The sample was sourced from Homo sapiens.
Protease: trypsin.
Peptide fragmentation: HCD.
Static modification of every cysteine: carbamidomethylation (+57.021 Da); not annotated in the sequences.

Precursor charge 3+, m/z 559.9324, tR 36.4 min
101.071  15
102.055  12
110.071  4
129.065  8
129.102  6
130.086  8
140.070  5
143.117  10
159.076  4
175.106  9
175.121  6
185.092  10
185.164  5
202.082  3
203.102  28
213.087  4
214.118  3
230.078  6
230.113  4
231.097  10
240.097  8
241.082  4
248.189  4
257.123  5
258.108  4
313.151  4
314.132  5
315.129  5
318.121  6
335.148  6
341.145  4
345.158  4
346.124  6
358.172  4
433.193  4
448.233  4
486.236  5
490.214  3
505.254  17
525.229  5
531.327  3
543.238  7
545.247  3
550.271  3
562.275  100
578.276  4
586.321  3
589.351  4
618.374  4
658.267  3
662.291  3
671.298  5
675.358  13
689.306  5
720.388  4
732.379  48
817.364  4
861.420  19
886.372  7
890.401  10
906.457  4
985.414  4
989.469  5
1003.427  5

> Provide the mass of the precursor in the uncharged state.
Neutral mass = 3 × (m/z − 1.00728) = 1676.775 Da.

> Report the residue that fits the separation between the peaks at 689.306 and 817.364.
Gap of 128.058 observed, consistent with residue mass 128.059 for glutamine (Q).

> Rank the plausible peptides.
TTETGAQQEGIGGLCR, confident

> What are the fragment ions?
Q immonium 101.071; E immonium 102.055; internal GA 129.065; internal TG 159.076; a2 175.106; y1 175.121; b2-H2O 185.092; b2 203.102; internal TE-H2O 213.087; internal TGA 230.113; internal TE 231.097; internal QE-H2O 240.097; internal QQ 257.123; internal QE 258.108; b3-H2O 314.132; internal QEG 315.129; y2-NH3 318.121; y2 335.148; internal TGAQ 358.172; b4 433.193; y3 448.233; y9-H2O^2+ 486.236; b5 490.214; y4 505.254; b6-H2O 543.238; y5-NH3 545.247; y10-H2O^2+ 550.271; y5 562.275; b7-H2O 671.298; y6 675.358; b7 689.306; y7 732.379; b8 817.364; y8 861.420; b10-H2O 985.414; y9 989.469; b10 1003.427

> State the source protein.
Linker for activation of T-cells family member 2 (LAT2, Q9GZY6), residues 146 to 161.

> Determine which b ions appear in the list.
b2, b4, b5, b7, b8 and b10.